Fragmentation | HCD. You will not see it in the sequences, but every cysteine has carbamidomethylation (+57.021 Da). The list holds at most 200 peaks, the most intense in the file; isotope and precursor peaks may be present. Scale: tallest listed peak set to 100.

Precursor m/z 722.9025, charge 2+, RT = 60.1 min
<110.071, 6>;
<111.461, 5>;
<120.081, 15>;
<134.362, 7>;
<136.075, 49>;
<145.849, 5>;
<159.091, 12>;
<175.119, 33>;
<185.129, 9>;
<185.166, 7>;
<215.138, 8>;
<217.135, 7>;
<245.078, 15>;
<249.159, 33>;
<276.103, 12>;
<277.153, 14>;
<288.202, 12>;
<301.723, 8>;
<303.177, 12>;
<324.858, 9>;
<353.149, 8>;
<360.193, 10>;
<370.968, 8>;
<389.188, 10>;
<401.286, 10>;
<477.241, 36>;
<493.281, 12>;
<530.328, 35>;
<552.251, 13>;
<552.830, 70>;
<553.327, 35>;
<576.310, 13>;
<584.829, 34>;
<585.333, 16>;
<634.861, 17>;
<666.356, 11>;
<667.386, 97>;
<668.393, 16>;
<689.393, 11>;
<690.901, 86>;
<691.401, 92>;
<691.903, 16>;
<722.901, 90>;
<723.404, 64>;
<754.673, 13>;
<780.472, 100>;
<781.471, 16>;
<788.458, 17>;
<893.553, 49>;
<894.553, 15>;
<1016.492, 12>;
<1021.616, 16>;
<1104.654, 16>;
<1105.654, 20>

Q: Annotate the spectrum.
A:
y1 +R	175.119
y2 +I	288.202
y3 +I	401.286
y4 +E	530.328
y5 +H	667.386
y6 +L	780.472
y7 +L	893.553
y8 +Q	1021.616
y9++ +M[Oxidation]	584.829
y10++ +Y	666.356
b2 +LY	277.153
b4 +M[Oxidation]Q	552.251
y9-CH4SO	1104.654
y9-CH4SO++	552.830
y9-NH3++	576.310
b3-CH4SO	360.193
a2	249.159
p-CH4SO++	690.901
p++	722.901
internal M[Oxidation]Q	276.103
internal M[Oxidation]QL	389.188
H immonium	110.071
Y immonium	136.075
y9-CH4SO++ 13C	553.327
y9++ 13C	585.333
y5 13C	668.393
p-CH4SO++ 13C	691.401
p-CH4SO++ 13C2	691.903
p++ 13C	723.404
y6 13C	781.471
y7 13C	894.553
y9-CH4SO 13C	1105.654

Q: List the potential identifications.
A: LYM[Oxidation]QLLHEIIR
Certainty: very high, 99%
Also possible: none

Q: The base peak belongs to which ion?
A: At m/z 780.472: y6, corresponding to the last 6 residues (LHEIIR), charge 1+.